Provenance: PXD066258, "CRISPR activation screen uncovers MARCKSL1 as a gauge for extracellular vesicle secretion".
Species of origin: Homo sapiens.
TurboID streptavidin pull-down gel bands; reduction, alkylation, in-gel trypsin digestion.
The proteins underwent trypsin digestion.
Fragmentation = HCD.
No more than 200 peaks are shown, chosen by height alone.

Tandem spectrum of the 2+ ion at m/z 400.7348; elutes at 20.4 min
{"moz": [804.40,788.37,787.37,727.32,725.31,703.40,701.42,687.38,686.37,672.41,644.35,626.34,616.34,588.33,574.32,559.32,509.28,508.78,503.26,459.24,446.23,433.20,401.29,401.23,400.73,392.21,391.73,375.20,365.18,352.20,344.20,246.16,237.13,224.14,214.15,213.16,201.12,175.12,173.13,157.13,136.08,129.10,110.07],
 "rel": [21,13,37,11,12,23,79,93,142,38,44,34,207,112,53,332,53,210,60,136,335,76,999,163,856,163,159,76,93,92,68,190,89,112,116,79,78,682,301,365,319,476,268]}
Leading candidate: QLIAEAR
ID confidence: 99%
Calculated monoisotopic mass: 799.4552 Da
Mass error: -0.2 ppm
Intensity explained: 26%
Protein match: EH domain-binding protein 1 (EHBP1, Q8NDI1)
Position in protein: 871-877
Precursor neutral mass: 799.455 Da
Order not shown by the fragments: none
Labelled peaks: 175.12 y(1), 246.16 y(2), 375.20 y(3), 446.23 y(4), 559.32 y(5), 672.41 y(6), 224.14 b(2)-H2O, 214.15 a(2), 391.73 precursor-H2O²⁺